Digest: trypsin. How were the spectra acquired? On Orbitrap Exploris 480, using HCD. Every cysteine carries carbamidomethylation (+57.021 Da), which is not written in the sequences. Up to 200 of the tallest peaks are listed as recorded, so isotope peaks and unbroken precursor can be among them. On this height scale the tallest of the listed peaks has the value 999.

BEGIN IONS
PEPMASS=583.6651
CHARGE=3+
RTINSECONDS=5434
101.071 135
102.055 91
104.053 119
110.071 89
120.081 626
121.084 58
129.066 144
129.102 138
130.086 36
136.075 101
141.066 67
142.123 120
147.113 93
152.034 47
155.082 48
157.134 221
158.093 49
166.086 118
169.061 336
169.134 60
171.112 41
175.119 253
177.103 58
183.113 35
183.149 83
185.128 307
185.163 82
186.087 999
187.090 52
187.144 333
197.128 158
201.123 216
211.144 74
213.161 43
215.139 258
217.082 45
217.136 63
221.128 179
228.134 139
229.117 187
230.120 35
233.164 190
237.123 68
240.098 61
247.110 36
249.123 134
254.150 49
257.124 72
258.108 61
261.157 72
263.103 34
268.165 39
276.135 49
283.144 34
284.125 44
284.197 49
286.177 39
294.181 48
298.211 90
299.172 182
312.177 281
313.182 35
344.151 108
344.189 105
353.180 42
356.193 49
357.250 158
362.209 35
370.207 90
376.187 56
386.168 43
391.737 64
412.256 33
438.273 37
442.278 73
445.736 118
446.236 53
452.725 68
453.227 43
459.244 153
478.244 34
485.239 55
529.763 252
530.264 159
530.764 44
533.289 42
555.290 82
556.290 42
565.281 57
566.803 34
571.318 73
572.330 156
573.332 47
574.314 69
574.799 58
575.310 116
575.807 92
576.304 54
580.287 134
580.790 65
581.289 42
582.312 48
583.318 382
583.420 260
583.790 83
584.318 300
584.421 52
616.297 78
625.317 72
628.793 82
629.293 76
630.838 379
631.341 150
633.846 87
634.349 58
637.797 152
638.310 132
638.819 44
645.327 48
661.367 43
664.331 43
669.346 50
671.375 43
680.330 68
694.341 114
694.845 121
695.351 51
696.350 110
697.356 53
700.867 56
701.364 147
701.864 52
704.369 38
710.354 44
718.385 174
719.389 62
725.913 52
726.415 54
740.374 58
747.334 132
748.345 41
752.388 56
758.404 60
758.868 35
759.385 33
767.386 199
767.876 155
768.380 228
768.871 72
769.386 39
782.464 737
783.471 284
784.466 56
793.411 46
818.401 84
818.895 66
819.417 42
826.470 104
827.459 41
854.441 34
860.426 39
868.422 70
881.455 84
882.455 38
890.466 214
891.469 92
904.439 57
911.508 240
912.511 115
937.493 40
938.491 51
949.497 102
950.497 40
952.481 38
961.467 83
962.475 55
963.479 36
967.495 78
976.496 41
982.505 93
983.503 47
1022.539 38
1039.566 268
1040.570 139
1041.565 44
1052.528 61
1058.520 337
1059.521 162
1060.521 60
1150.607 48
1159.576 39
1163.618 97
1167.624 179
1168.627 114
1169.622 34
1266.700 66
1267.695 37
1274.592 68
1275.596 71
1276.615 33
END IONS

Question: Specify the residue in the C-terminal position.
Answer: Arginine, R.

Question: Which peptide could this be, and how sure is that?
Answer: GQIAIVQQEPILFHR
Confidence: high, 99%

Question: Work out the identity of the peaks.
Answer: 175.119 y_1, 312.177 y_2, 459.244 y_3, 572.330 y_4, 782.464 y_6, 391.737 y_6++, 911.508 y_7, 1039.566 y_8, 1167.624 y_9, 1266.700 y_10, 633.846 y_10++, 725.913 y_12++, 186.087 b_2, 299.172 b_3, 370.207 b_4, 1022.539 y_8-NH3, 1150.607 y_9-NH3, 575.310 y_9-H2O++, 169.061 b_2-NH3, 353.180 b_4-NH3, 158.093 a_2, 284.197 internal AIV, 298.211 internal IAI, 356.193 internal VQQ, 386.168 internal QQE, 412.256 internal AIVQ, 101.071 immonium Q, 102.055 immonium E, 110.071 immonium H, 120.081 immonium F, 121.084 immonium F iso1, 187.090 b_2 iso1, 313.182 y_2 iso1, 573.332 y_4 iso1, 575.807 y_9-H2O++ iso1, 576.304 y_9-H2O++ iso2, 634.349 y_10++ iso1, 726.415 y_12++ iso1, 783.471 y_6 iso1, 912.511 y_7 iso1, 1040.570 y_8 iso1, 1041.565 y_8 iso2, 1168.627 y_9 iso1, 1169.622 y_9 iso2, 1267.695 y_10 iso1
Apparently also in the isolation window: ITFIDTPGHAAFTAMR (3+), giving 215.139 b_2, 362.209 b_3, 478.244 y_4, 696.350 y_6, 767.386 y_7, 904.439 y_8, 961.467 y_9, 1058.520 y_10, 1274.592 y_12